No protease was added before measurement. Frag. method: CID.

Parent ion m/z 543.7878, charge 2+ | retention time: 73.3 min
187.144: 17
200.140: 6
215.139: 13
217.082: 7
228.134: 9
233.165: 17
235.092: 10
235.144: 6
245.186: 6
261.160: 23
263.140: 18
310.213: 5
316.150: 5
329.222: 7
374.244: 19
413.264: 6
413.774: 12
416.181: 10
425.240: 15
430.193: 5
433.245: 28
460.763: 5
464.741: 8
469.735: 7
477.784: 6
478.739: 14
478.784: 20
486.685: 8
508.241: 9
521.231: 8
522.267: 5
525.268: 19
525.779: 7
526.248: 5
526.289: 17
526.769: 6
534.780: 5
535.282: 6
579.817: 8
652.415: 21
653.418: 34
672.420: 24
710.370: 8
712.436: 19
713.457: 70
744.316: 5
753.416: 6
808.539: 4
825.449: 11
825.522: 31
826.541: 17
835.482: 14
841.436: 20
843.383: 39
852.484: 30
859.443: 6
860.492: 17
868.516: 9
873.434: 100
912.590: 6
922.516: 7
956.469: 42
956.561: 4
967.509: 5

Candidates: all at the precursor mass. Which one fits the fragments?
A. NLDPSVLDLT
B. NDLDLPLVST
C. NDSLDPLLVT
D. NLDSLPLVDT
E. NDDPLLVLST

NLDSLPLVDT (D). The b and y ion matches total 3 for A, 1 for B, 2 for C, 7 for D and 1 for E.

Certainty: very high, 99%
Explained peaks: 852.484 = b8, 841.436 = y8-H2O, 525.268 = b5-H2O, 526.289 = y5-H2O, 235.092 = y2, 228.134 = b2, 217.082 = y2-H2O, 535.282 = precursor-H2O²⁺+i, 859.443 = y8, 200.140 = a2, 753.416 = b7, 316.150 = y3-H2O, 967.509 = b9, 534.780 = precursor-H2O²⁺, 526.248 = b5-NH3, 430.193 = b4
Probable co-eluting peptide: VRFLGVYSF [z=2] - 416.181 = y3, 672.420 = b6, 835.482 = b7, 922.516 = b8